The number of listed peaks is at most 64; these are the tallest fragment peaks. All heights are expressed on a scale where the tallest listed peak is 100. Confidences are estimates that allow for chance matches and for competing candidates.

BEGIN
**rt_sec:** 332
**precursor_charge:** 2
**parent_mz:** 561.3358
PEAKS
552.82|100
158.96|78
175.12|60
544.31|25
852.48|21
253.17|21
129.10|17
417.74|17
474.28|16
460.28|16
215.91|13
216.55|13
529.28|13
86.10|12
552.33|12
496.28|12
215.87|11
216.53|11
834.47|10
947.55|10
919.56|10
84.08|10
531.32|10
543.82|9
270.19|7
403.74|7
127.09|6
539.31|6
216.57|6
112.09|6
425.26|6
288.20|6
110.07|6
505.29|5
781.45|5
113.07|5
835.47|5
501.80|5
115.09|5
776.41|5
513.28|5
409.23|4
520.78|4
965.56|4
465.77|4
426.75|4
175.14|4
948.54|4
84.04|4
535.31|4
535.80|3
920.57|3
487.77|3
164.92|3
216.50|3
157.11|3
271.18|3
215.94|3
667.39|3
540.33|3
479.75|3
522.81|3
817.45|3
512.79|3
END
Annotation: y_1 175.12; y_2 288.20; y_3 425.26; y_4 539.31; y_6 781.45; y_7 852.48; y_7²⁺ 426.75; b_2 270.19; b_7 834.47; b_7²⁺ 417.74; b_8 947.55; b_8²⁺ 474.28; y_1-H2O 157.11; y_2-NH3 271.18; y_8-NH3²⁺ 496.28; b_2-NH3 253.17; b_7-NH3 817.45; b_7-NH3²⁺ 409.23; b_8-NH3²⁺ 465.77; a_8 919.56; prec-H2O²⁺ 552.33; prec-NH3²⁺ 552.82; immonium K-NH3 84.08; immonium L/I 86.10; immonium H 110.07; immonium R-NH3 112.09
Sequence: LRANKNHIR
Confidence: high, 99%
Close rivals: nothing close
Precursor mass error: -0.6 ppm; Protein match: Large ribosomal subunit protein uL23 N-terminal domain-containing protein (HERILL_LOCUS3971, A0A7R8YQU6); Protein positions: 241-249; Organism: Hermetia illucens; Observed mass: 1120.657 Da

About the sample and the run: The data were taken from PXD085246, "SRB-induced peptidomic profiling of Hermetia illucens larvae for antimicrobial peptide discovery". In terms of species, the sample is from Hermetia illucens. The sample: material: whole larvae; time: fifth-instar larvae, 24 h after challenge; treatment: untreated control; extract: 8 M urea lysate, ultrafiltration filtrate (peptides). The peptides were measured without protease digestion. Fragmentation was carried out by HCD, with Q Exactive HF-X as the instrument.